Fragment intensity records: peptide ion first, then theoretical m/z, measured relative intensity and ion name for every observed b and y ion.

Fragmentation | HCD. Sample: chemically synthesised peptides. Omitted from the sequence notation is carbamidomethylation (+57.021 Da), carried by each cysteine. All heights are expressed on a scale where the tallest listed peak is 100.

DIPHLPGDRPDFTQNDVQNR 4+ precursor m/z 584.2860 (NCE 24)
175.119[4] y1;
209.114[3] y3++;
229.118[12] b2;
258.648[6] y4++;
289.162[16] y2;
316.162[2] y5++;
326.171[1] b3;
373.183[6] y6++;
417.220[100] y3;
437.212[3] y7++;
454.226[1] b12+++;
463.230[4] b4;
487.909[5] b13+++;
501.262[3] b9++;
516.289[48] y4;
530.595[1] b14+++;
568.609[3] b15+++;
576.314[13] b5;
586.943[2] y15+++;
606.952[8] b16+++;
607.302[18] b11++;
631.316[28] y5;
670.324[1] y17+++;
680.836[33] b12++;
702.675[10] y18+++;
731.360[36] b13++;
740.370[5] y19+++;
745.359[39] y6;
745.361[39] y12++;
795.389[34] b14++;
845.415[1] b8;
852.410[6] b15++;
873.417[2] y7;
879.911[4] y15++;
909.924[26] b16++;
936.453[2] y16++;
959.458[2] b17++

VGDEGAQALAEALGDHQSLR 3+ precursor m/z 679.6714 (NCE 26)
157.097[15] b2;
272.124[32] b3;
401.167[21] b4;
406.704[8] y7++;
498.765[12] y9++;
503.294[11] y4;
598.805[23] y11++;
655.347[32] y12++;
657.284[8] b7;
690.865[61] y13++;
754.894[61] y14++;
755.379[36] y6;
790.413[29] y15++;
812.401[37] y7;
818.924[100] y16++;
883.445[29] y17++;
925.485[8] y8;
940.958[38] y18++;
969.469[99] y19++;
996.522[7] y9;
1125.565[8] y10;
1196.602[16] y11

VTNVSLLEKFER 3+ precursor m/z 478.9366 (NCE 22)
175.119[1] y1;
201.123[18] b2;
290.166[1] y4++;
304.162[1] y2;
315.166[2] b3;
354.687[1] y5++;
411.229[1] y6++;
414.235[1] b4;
451.230[1] y3;
467.771[1] y7++;
492.790[1] b9++;
501.267[1] b5;
511.287[15] y8++;
560.822[12] y9++;
566.324[1] b10++;
579.325[1] y4;
614.351[1] b6;
617.843[100] y10++;
668.367[71] y11++;
708.367[2] y5;
821.452[2] y6;
934.536[1] y7;
1021.568[3] y8;
1120.636[1] y9